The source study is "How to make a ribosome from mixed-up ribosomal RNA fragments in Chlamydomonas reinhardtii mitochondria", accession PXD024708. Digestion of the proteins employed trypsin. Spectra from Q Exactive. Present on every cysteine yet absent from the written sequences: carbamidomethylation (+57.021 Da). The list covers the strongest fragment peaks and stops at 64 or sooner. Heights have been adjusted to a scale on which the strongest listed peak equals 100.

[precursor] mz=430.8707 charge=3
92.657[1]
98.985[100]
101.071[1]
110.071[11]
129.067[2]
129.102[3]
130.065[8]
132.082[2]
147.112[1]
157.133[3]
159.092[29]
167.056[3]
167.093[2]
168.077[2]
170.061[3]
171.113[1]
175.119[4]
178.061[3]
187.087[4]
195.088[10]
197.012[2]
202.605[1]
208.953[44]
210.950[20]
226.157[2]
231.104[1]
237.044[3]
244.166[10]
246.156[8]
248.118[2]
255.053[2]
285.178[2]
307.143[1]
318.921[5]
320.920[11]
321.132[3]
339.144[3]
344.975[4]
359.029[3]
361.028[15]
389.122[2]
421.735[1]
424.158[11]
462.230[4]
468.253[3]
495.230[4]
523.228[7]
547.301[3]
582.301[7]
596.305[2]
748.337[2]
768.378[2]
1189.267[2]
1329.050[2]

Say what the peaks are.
{"y1": 147.112, "y2": 244.166, "y4": 468.253, "y5": 582.301, "y6": 768.378, "b2": 195.088, "b4": 424.158, "b5": 523.228, "y1-H2O": 129.102, "y2-H2O": 226.157, "a2": 167.093, "a5": 495.230, "internal NSH-H2O": 321.132, "internal NSH": 339.144, "immonium H": 110.071, "immonium W": 159.092}

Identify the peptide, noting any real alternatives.
GHNDVWNSHPK [99%]

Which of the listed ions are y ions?
y1, y2, y4, y5 and y6.